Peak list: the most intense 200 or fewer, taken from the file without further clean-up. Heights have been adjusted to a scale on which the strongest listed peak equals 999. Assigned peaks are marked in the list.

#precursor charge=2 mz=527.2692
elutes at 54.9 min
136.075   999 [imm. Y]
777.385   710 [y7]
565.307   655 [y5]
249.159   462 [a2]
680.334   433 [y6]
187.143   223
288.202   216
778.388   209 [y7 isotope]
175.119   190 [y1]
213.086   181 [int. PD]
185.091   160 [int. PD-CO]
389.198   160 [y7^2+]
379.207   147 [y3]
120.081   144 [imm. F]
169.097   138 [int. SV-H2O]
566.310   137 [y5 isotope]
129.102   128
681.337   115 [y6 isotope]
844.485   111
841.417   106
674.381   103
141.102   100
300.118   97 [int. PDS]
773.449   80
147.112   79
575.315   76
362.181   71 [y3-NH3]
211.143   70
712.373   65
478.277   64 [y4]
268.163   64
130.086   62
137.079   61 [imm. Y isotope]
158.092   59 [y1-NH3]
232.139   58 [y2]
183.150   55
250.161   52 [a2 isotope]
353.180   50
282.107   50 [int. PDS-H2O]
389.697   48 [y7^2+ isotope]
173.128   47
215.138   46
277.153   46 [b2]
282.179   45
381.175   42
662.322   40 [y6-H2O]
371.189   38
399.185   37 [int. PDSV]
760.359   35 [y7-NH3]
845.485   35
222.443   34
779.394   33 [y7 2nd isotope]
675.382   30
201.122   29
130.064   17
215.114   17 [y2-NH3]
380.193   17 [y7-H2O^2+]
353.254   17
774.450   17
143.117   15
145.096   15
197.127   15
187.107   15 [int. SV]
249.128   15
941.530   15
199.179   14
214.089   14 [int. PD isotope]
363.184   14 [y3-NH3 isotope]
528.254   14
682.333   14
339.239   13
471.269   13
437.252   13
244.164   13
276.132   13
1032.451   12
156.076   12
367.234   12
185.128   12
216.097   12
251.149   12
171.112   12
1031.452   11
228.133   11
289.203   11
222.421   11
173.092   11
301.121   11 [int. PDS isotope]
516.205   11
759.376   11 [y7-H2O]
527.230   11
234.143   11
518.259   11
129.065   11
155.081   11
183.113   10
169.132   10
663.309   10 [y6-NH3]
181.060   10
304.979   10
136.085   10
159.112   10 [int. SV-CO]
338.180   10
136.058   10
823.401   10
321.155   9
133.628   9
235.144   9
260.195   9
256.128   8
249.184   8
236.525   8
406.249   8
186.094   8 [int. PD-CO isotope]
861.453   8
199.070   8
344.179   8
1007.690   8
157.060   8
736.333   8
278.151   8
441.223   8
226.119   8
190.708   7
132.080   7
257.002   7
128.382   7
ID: LYPDSVFGR, 0.99
Modifications: none
Molecular formula: C49H72N12O14
Precursor mass error: -5.0 ppm
Explained intensity: 69%
Bonds covered: 7 of 8
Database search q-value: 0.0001
Source protein: Structural maintenance of chromosomes protein 1B (Smc1b, Q920F6)
Position in protein: 510-518
Protein's organism: Mus musculus
Observed mass: 1052.524 Da
Residues whose order the peaks leave open: L1-Y2

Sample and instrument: The origin of the sample is Mus musculus. Proteomic profiling of mouse male germ cells isolated at nine sub-stages of spermatogenesis, from spermatogonia through meiosis to round spermatids. Each sample's peptides were split into five high-pH fractions and each fraction was analysed three times. Recorded for this sample: material: male germ cells; fraction: fraction 3. Enzyme used for proteolysis: trypsin. Fragmentation by HCD; spectra measured on Q Exactive HF.